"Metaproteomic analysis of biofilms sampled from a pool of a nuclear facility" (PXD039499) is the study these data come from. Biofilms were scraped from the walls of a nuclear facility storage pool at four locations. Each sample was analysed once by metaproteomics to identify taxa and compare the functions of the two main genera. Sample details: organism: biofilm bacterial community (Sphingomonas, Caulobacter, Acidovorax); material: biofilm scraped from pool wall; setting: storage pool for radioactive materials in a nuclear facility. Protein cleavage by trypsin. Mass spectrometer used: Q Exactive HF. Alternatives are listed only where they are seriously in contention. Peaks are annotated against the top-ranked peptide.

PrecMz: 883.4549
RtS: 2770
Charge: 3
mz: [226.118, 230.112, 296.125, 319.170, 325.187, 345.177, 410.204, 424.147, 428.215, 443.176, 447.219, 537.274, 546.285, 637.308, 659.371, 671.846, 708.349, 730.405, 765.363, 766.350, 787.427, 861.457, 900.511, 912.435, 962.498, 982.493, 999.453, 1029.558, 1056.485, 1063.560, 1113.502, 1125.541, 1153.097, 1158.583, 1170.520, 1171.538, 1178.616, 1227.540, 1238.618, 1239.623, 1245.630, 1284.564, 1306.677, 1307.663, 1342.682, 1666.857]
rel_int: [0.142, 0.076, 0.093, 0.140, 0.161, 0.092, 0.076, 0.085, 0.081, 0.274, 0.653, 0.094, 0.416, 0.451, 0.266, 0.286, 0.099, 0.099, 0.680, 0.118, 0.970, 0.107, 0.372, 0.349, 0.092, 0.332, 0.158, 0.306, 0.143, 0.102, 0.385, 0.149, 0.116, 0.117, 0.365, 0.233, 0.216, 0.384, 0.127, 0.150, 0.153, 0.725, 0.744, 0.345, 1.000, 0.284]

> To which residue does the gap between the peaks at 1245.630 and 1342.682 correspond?
Here the gap is 97.052, a match for proline (P) with its residue mass of 97.053.

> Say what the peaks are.
y(4) = 447.22, y(5) +V = 546.29, y(6) +I = 659.37, y(7) +A = 730.41, y(8) +G = 787.43, y(9) +L = 900.51, y(10) +E = 1029.56, y(11) +E = 1158.58, y(12) +S = 1245.63, y(13) +P = 1342.68, y(13)(2+) = 671.85, y(16) +PVQ = 1666.86, y(25)(2+) = 1238.62, b(4) = 345.18, b(11) = 982.49, b(13) +PV = 1178.62, b(14) +Q = 1306.68, b(3)-H2O = 226.12, b(5)-H2O = 428.22, PVQ internal = 325.19, PSEE internal = 443.18

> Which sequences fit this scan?
ATATTGTGIHAPVQPSEELGAIVGNEK [0.99]
Likely interfering peptide: FSSC(cam)GGGGGSFGAGGGFGSR/2 at m/z 883.37, with y(3) = 319.17, y(7) = 637.31, y(9) = 765.36, y(10) = 912.44, y(12) = 1056.49, y(13) = 1113.50, y(14) = 1170.52, y(15) = 1227.54, y(16) = 1284.56